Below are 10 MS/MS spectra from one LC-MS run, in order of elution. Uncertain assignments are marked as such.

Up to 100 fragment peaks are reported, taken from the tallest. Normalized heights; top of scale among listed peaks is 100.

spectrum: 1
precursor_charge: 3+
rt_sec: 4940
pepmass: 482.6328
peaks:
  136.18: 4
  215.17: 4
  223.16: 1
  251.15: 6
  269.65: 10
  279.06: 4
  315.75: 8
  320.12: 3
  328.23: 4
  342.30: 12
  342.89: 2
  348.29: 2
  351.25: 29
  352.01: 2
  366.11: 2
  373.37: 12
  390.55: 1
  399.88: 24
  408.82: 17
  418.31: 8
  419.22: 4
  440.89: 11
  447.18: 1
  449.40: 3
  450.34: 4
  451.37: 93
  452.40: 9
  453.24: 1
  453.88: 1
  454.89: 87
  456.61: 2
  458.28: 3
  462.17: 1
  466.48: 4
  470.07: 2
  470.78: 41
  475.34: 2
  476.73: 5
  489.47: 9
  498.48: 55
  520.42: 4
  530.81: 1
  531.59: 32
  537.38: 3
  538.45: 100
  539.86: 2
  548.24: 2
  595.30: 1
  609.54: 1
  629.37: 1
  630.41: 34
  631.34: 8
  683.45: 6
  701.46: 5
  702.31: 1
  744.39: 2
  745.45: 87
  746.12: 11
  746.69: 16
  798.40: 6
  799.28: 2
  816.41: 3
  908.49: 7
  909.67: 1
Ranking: {"(tmtpro)-ILVDYSK(tmtpro)": "99%"}
Molecular formula: C55[13C]14H114N10[15N]4O18; Mass error: -1.4 ppm; Measured neutral mass: 1444.877 Da; Peptide ends: one end was not made by the enzyme; Order not fixed by the main ion series: none
Explained peaks:
immonium Y 136.18
y2 2+ 269.65
y3 2+ 351.25
b4 2+ 373.37
y4-H2O 2+ 399.88
y4 2+ 408.82
b1 418.31
y5-H2O 2+ 449.40
y1 451.37
y1 iso1 452.40
b5 2+ 454.89
y5 2+ 458.28
precursor-H2O 3+ 476.73
b6-H2O 2+ 489.47
b6 2+ 498.48
y2-H2O 520.42
b2 531.59
y2 538.45
b3 630.41
b3 iso1 631.34
y3-H2O 683.45
y3 701.46
y3 iso1 702.31
b4 745.45
y4-H2O 798.40
y4-H2O iso1 799.28
y4 816.41
b5 908.49
b5 iso1 909.67

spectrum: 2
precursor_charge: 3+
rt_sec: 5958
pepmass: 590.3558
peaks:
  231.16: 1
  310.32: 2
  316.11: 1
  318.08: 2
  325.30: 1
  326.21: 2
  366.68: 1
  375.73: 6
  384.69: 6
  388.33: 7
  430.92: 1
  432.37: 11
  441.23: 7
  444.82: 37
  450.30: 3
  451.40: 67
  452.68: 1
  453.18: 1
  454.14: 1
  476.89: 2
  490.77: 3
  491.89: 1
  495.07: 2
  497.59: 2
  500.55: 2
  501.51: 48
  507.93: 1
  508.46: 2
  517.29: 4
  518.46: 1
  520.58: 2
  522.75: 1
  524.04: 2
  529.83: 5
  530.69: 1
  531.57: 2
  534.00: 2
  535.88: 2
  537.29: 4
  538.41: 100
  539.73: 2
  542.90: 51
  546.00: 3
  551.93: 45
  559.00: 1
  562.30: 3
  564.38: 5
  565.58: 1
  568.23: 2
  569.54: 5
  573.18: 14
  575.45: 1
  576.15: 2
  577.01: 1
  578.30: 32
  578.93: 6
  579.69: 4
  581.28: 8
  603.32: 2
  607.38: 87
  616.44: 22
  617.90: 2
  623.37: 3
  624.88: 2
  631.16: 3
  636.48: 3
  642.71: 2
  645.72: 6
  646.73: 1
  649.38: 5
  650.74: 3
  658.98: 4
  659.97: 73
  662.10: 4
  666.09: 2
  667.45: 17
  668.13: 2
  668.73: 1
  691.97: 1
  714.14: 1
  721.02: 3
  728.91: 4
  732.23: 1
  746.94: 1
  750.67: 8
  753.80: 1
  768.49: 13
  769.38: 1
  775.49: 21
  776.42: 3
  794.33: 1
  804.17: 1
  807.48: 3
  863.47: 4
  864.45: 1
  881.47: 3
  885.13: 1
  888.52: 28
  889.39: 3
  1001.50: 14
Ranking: {"(tmtpro)-VEELILTESK(tmtpro)": "99%"}
Molecular formula: C67[13C]14H139N13[15N]4O25; Mass error: -1.3 ppm; Organism: Mus musculus; Measured neutral mass: 1768.046 Da; Peptide ends: one end was not made by the enzyme; Order not fixed by the main ion series: V1-L4
Explained peaks:
y5-H2O 2+ 432.37
y5 2+ 441.23
b5 2+ 444.82
y1 451.40
b6 2+ 501.51
y2 538.41
b7-H2O 2+ 542.90
b7 2+ 551.93
b8-H2O 2+ 607.38
b8 2+ 616.44
y3-H2O 649.38
b9 2+ 659.97
y3 667.45
y4 768.49
y4 iso1 769.38
b4 775.49
b4 iso1 776.42
y5 881.47
b5 888.52
b5 iso1 889.39

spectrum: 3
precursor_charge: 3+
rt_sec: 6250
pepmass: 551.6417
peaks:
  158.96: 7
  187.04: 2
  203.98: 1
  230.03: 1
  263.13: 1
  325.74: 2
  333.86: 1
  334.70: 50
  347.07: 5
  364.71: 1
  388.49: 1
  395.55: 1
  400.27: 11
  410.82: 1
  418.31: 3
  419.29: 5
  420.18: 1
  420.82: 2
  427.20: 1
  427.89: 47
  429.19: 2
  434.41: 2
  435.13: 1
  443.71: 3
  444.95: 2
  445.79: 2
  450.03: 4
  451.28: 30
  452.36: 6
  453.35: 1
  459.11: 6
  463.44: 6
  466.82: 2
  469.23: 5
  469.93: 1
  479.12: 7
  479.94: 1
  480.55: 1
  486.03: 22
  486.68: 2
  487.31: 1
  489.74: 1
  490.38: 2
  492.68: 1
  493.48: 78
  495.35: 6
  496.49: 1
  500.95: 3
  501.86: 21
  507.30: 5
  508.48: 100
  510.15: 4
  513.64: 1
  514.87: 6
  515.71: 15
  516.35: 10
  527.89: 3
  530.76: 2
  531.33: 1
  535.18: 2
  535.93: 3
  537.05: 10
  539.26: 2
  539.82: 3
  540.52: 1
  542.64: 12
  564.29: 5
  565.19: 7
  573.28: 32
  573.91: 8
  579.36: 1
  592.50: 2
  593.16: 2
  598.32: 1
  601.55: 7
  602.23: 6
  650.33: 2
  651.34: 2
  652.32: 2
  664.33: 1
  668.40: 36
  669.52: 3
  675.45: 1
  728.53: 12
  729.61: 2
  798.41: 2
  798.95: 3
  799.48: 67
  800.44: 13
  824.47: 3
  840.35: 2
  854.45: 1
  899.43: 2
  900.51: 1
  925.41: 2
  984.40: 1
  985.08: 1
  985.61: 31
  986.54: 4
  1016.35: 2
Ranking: {"(tmtpro)-FLYAWC(cam)GK(tmtpro)": "99%"}
Molecular formula: C67[13C]14H119N13[15N]4O17S; Mass error: -0.5 ppm; Organism: Mus musculus; Measured neutral mass: 1651.903 Da; Peptide ends: one end was not made by the enzyme; Order not fixed by the main ion series: L2-Y3
Explained peaks:
y3 2+ 334.70
b4 2+ 400.27
y4 2+ 427.89
y1 451.28
y5 2+ 463.44
b5 2+ 493.48
y2 508.48
b6 2+ 573.28
y7 2+ 601.55
y3 668.40
y3 iso1 669.52
b3 728.53
b3 iso1 729.61
b4 799.48
b4 iso1 800.44
y5 925.41
b5 985.61
b5 iso1 986.54

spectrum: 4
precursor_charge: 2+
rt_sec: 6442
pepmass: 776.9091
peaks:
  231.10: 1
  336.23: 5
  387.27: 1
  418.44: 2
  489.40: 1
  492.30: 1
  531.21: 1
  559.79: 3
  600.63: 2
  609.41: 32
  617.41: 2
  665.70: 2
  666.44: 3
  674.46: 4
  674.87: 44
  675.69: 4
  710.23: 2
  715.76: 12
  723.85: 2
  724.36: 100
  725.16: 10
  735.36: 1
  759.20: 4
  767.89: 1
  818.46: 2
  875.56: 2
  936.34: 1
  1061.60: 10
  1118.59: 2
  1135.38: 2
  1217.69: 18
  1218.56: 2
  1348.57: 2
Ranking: {"(tmtpro)-LAQSNGWGVMVS": "90%"}
Molecular formula: C62[13C]7H110N16[15N]2O20S; Mass error: -0.2 ppm; Measured neutral mass: 1551.804 Da; Peptide ends: one end was not made by the enzyme; Order not fixed by the main ion series: L1-A2, S4-N5, G8-V9, V11-S12
Explained peaks:
y3 336.23
b2 489.40
y5 492.30
b3 617.41
b5 818.46
b6 875.56
b7 1061.60
b9 1217.69
b9 iso1 1218.56
b10 1348.57

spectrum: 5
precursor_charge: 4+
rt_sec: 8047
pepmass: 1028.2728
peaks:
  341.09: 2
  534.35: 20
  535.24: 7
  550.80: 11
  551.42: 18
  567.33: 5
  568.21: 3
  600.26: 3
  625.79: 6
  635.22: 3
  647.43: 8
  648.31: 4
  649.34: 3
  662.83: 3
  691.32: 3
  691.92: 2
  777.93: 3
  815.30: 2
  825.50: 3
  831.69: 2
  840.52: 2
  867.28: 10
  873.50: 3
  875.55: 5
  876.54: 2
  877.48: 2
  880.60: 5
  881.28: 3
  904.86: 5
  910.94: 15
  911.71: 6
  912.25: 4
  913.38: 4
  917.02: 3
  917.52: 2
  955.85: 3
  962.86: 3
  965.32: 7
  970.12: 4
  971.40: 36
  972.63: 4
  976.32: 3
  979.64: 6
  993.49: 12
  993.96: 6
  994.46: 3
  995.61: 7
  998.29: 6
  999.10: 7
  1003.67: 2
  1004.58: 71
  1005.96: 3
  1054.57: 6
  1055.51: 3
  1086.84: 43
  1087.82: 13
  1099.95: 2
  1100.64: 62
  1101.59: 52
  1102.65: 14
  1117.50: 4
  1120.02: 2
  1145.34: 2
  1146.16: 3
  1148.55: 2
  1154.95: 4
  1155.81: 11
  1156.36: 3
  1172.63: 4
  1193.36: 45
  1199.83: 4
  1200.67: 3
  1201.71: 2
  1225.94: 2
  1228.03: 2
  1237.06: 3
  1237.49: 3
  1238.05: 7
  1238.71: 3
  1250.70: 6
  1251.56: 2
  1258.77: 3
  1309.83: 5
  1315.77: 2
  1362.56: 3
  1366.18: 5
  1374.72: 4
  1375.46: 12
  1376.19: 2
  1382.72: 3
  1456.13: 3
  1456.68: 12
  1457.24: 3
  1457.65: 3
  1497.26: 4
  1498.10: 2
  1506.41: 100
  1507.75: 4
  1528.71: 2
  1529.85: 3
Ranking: {"(tmtpro)-LVYVC(cam)DPVMGDK(tmtpro)WN(deam)GEGSMYVPQDLLPVYR": "80%", "something else": "20%"}
Measured neutral mass: 4109.062 Da
Explained peaks:
y4 534.35
y4 iso1 535.24
y9 2+ 550.80
y5 647.43
y5 iso1 648.31
y7 875.55
y7 iso1 876.54
y21 3+ 910.94
y17 2+ 970.12
b12 2+ 993.49
y8 1003.67
b6 1054.57
b6 iso1 1055.51
b13 2+ 1086.84
y9 1100.64
y9 iso1 1101.59
y10 1199.83
y10 iso1 1200.67
b8 1250.70
b8 iso1 1251.56
b20 2+ 1456.68

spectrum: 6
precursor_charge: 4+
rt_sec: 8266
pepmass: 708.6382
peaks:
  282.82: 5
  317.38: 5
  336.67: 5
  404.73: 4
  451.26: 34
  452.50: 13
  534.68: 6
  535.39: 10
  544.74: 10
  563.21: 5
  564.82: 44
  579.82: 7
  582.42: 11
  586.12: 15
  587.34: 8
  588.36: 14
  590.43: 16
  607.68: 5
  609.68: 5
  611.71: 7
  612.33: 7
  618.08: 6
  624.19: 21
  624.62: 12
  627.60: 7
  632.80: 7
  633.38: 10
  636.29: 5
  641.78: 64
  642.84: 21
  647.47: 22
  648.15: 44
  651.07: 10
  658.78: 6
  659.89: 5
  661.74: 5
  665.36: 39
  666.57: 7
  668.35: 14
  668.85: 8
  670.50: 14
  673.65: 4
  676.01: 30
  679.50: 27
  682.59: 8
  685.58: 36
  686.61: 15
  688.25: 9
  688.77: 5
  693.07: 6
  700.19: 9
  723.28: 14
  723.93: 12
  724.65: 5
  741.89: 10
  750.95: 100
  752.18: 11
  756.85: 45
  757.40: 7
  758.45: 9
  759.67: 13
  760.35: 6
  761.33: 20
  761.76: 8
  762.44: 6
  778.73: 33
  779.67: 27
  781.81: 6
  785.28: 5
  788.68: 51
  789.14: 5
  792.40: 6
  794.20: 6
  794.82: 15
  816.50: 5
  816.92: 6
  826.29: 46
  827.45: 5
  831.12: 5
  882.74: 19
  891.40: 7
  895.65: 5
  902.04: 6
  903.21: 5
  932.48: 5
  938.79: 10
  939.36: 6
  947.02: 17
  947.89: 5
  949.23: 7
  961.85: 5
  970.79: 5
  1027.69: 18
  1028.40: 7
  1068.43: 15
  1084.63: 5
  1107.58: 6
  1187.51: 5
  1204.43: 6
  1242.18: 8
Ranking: no reliable match
Measured neutral mass: 2830.524 Da

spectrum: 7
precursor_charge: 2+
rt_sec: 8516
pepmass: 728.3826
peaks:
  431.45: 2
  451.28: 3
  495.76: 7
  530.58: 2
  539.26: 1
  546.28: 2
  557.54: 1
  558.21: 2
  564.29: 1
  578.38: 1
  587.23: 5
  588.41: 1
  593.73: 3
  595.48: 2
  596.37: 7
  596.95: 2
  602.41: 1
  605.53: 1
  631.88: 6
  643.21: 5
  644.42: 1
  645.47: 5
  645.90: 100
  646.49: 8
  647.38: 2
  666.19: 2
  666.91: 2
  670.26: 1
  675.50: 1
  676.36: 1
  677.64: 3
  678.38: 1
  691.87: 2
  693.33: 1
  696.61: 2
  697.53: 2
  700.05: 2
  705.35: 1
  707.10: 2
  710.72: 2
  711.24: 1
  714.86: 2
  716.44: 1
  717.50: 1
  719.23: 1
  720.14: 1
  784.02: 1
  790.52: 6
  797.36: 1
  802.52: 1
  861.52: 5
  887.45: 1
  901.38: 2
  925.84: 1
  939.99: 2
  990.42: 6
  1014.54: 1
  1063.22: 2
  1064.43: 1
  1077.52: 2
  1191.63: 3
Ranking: {"(tmtpro)-WWIAESNVF": "90%"}
Molecular formula: C65[13C]7H99N13[15N]2O17; Mass error: -0.9 ppm; Organism: Mus musculus; Measured neutral mass: 1454.751 Da; Peptide ends: one end was not made by the enzyme; Order not fixed by the main ion series: W1-W2, S6-N7, V8-F9
Explained peaks:
y6 666.19
b2 677.64
b3 790.52
b4 861.52
b5 990.42
b7 1191.63

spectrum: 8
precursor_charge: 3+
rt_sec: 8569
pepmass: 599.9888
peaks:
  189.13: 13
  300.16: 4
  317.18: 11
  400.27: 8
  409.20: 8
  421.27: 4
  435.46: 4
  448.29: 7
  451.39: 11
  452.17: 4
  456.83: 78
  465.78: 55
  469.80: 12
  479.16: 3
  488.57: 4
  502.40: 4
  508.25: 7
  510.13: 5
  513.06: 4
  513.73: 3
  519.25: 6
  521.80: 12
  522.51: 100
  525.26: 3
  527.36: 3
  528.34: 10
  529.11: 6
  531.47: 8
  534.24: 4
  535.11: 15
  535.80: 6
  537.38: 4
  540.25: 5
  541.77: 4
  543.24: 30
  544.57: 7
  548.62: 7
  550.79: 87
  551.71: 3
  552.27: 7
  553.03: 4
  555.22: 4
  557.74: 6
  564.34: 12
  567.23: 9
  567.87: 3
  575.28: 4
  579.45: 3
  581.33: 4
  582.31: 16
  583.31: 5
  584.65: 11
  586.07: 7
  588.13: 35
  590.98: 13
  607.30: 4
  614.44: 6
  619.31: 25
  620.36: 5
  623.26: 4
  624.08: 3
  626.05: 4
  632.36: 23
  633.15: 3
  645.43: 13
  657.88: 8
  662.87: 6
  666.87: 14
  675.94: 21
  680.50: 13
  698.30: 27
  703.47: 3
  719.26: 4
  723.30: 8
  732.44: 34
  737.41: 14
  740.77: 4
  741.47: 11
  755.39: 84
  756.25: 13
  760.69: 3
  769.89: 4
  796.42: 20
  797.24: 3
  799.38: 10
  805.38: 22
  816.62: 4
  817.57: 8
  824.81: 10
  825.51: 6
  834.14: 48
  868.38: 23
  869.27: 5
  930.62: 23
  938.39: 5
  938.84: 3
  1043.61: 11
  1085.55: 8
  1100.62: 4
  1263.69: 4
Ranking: {"(tmtpro)-GWAPTLIGYSMQGL": "99%"}
Molecular formula: C77[13C]7H129N17[15N]2O22S; Mass error: -0.6 ppm; Organism: Mus musculus; Measured neutral mass: 1796.945 Da; Peptide ends: one end was not made by the enzyme; Order not fixed by the main ion series: G1-A3, P4-T5
Explained peaks:
y2 189.13
y3-NH3 300.16
y3 317.18
b5 2+ 409.20
y4 448.29
b6 2+ 465.78
b7 2+ 522.51
y5 535.11
b8 2+ 550.79
b3 619.31
b3 iso1 620.36
b9 2+ 632.36
b10-H2O 2+ 666.87
b10 2+ 675.94
y6 698.30
b11-H2O 2+ 732.44
b11 2+ 741.47
y7 755.39
y7 iso1 756.25
b12-H2O 2+ 796.42
b5-H2O 799.38
b12 2+ 805.38
b5 817.57
b13 2+ 834.14
y8 868.38
y8 iso1 869.27
b6 930.62
b7 1043.61
b8 1100.62
b9 1263.69

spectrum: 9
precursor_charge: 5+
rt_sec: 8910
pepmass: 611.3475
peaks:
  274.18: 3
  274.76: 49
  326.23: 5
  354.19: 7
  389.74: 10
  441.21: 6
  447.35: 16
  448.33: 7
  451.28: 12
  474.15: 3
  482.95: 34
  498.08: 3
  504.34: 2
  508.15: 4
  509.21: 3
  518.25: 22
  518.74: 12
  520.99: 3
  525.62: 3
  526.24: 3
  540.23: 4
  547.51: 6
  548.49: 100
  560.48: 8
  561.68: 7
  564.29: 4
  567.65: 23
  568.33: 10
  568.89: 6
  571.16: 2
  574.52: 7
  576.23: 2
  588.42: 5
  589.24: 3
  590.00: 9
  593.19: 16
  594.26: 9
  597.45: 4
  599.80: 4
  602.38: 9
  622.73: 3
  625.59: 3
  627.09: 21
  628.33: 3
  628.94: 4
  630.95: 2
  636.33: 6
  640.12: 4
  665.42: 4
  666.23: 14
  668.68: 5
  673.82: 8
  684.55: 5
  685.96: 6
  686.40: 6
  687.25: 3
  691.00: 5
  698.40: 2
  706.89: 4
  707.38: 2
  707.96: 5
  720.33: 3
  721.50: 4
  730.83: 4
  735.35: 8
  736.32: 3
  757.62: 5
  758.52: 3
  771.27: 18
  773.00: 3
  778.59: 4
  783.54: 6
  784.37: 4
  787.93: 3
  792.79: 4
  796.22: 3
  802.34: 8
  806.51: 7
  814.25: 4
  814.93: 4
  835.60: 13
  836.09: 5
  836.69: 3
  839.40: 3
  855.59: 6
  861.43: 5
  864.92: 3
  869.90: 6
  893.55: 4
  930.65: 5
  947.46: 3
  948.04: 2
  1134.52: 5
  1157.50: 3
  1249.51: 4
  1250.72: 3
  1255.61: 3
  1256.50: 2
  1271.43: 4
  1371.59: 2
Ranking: {"(tmtpro)-IAAFADAAVDPIDFPLAPAYAVPK(tmtpro) with an M+1 precursor": "90%"}
Molecular formula: C133[13C]14H225N27[15N]4O38; Organism: Mus musculus; Measured neutral mass: 3051.701 Da (M+1 peak); Order not fixed by the main ion series: I1-A3, A8-F14, P15-V22
Explained peaks:
y2 2+ 274.76
b5 2+ 389.74
b6 2+ 447.35
y1 451.28
b7 2+ 482.95
y2 548.49
b3 560.48
y10 2+ 666.23
b4 707.38
b5 778.59
b6 893.55

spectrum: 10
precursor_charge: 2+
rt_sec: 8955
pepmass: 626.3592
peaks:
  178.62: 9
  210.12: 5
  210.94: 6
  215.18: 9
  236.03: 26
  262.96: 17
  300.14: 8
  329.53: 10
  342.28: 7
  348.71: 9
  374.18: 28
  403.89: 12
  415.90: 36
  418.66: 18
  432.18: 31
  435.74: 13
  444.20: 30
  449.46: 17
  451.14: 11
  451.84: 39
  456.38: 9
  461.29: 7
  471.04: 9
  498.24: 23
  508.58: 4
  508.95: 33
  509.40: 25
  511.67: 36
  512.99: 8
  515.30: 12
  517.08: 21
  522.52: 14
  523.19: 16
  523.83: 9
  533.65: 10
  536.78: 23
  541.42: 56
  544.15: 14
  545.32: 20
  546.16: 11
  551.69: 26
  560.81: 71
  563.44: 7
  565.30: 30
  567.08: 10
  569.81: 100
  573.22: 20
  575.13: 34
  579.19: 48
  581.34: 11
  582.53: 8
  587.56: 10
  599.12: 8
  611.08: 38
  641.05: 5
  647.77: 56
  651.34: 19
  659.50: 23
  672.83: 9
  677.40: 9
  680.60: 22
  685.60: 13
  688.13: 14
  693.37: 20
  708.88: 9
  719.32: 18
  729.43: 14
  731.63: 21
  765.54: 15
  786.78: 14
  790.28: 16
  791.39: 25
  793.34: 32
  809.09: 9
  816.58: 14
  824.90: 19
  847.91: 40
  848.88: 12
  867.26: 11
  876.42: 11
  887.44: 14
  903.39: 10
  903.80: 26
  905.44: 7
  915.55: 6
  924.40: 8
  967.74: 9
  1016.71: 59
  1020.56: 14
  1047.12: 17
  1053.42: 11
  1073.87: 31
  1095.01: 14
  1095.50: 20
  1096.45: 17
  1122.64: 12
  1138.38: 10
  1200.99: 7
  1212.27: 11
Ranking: {"(tmtpro)-MLQLILGC(cam)": "65%", "something else": "35%"}
Measured neutral mass: 1250.704 Da
Explained peaks:
y2 236.03
y5 575.13
b3-H2O 659.50
b3 677.40
y7 816.58
b5 903.80
b6 1016.71
b7 1073.87

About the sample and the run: The sample was prepared from Mus musculus. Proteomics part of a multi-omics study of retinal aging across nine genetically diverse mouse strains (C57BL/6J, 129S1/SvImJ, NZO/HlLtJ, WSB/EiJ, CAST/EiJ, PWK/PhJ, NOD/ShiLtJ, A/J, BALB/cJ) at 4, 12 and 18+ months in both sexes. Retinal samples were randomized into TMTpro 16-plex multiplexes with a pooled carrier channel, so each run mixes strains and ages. Experimental condition: material: retina; mixed conditions: nine mouse strains at 4, 12 and 18 months, both sexes, plus pooled carrier channel. The proteins underwent trypsin digestion. The mass spectrometer used was Orbitrap Eclipse, with CID as the fragmentation method. Low-resolution MS/MS; allow 0.5 m/z on fragment masses.